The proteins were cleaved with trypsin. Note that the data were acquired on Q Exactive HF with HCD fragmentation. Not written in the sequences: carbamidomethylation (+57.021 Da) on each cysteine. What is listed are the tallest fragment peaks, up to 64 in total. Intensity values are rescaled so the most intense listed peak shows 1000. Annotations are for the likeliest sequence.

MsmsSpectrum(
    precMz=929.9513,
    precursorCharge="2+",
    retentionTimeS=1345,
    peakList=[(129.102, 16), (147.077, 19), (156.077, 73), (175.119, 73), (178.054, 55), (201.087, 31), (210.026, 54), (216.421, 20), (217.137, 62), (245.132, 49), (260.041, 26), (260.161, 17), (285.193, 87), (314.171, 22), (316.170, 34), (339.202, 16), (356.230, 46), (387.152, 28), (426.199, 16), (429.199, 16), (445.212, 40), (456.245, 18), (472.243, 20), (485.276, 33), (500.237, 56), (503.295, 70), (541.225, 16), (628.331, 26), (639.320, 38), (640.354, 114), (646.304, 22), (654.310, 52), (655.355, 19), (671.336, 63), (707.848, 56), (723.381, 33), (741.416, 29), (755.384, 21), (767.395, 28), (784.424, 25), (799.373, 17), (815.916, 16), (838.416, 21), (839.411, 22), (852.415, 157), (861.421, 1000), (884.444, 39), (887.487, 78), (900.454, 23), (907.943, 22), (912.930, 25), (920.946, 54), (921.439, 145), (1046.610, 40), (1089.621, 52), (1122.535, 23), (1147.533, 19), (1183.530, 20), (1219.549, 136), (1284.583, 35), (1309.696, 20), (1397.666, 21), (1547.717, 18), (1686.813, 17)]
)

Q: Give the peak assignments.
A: 156.077 (y1); 217.137 (a2); 245.132 (b2); 314.171 (internal LAE); 316.170 (b3); 445.212 (b4); 456.245 (y7^2); 640.354 (y5); 707.848 (y11^2); 755.384 (y6); 799.373 (y13-NH3^2); 852.415 (b14^2); 920.946 (p-H2O^2); 921.439 (p-NH3^2); 1183.530 (y9-NH3); 1219.549 (b10); 1284.583 (y10-NH3); 1397.666 (y11-NH3); 1547.717 (b13)

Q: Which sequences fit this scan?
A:
#1 MLAELTCERDQSLRH (99%)

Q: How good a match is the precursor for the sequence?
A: Using the theoretical m/z of 929.9486, one obtains an error of +3.0 ppm.

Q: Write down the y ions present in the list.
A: y1, y5, y6, y7 and y11.